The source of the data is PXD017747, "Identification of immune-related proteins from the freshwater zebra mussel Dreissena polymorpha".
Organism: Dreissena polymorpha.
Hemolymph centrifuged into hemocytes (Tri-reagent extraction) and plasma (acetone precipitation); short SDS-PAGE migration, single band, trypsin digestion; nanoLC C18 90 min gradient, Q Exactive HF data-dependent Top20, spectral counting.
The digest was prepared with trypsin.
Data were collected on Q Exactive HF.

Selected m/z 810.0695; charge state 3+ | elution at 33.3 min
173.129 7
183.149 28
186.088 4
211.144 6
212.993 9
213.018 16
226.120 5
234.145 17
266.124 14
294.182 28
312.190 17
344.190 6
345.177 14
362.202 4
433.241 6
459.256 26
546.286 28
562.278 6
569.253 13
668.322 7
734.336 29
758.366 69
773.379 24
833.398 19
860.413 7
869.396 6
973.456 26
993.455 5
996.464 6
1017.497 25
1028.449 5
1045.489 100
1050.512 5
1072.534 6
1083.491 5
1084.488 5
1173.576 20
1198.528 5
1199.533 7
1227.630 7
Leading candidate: AIRETSDSGQPITVSQPDSPQSK
Posterior probability: 0.99
Alternatives: none
Modified residues: none
Elemental formula: C100H166N30O40
Calculated monoisotopic mass: 2427.1878 Da
Cleavages seen: 11 of 22
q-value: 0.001
From protein: Iron-sulfur cluster transfer protein NUBPL (DPMN_152002, A0A9D4FJK8)
Residues: 250-272
Order not fixed by the main ion series: A1-D7, G9-Q10, P11-I12, S15-Q16, P17-D18, S22-K23
Assignments: {"int(PI-CO)": 183.149, "int(GQ)": 186.088, "int(PI)": 211.144, "int(QP)": 226.120, "y2": 234.145, "int(PIT-H2O)": 294.182, "int(PIT)": 312.190, "y3-H2O": 344.190, "y3-NH3": 345.177, "y3": 362.202, "y4": 459.256, "y5": 546.286, "y7": 758.366, "b7": 773.379, "b8": 860.413, "y8-NH3": 869.396, "y9": 973.456, "a10": 1017.497, "b10-NH3": 1028.449, "b10": 1045.489, "y10": 1072.534, "y11": 1173.576}